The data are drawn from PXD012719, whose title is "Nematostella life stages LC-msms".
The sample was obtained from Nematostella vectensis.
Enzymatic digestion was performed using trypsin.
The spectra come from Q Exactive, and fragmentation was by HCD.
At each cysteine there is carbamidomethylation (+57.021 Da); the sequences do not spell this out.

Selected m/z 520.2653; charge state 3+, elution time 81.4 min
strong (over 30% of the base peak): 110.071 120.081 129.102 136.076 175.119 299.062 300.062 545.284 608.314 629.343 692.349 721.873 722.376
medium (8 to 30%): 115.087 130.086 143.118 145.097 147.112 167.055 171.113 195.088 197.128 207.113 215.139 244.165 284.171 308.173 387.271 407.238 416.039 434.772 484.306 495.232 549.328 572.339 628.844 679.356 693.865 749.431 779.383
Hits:
1) [+43.0058]-VGHTGLATSFFNHK, 70%
Peak labels:
147.112,y(1)
284.171,y(2)
545.284,y(4)
692.349,y(5)
779.383,y(6)
495.232,b(5)
608.314,b(6)
679.356,b(7)
129.102,y(1)-H2O
130.086,y(1)-NH3
115.087,a(1)
110.071,imm H
120.081,imm F